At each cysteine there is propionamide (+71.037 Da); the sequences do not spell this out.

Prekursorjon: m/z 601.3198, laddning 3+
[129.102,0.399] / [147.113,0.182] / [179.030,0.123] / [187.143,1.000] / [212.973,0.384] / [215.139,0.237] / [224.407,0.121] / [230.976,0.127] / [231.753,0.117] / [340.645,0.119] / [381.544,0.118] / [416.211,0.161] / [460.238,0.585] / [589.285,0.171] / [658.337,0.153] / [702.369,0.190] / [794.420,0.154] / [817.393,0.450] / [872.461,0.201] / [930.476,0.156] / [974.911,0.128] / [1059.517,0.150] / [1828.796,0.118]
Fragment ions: y1-H2O = 129.102, y1 = 147.113, a2 = 187.143, b2 = 215.139, int TGKE = 416.211, y4 = 460.238, y5 = 589.285, y6 = 702.369, y14²⁺ = 794.420, y7 = 817.393, b8 = 872.461, y8 = 930.476, y9 = 1059.517
Top hit: TLTGKEIEIDIEPTDK
Probability: 0.99
Calculated monoisotopic mass: 1800.9357 Da; Mass error: +1.1 ppm; Share of listed intensity explained: 73%; Bonds covered: 8 of 15; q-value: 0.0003; Protein: Ubiquitin-like protein NEDD8 (NEDD8, P61282); Protein's organism: Bos taurus; Measured neutral mass: 1800.938 Da; Residues whose order the peaks leave open: T1-L2, T3-I7, P13-D15

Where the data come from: Sample source (organism): Bos taurus. The sample: strain: German Holstein; material: kidney cortex and medulla; medium: total mixed ration, 15% crude protein. The peptides result from digestion with trypsin. Recorded on Q Exactive HF.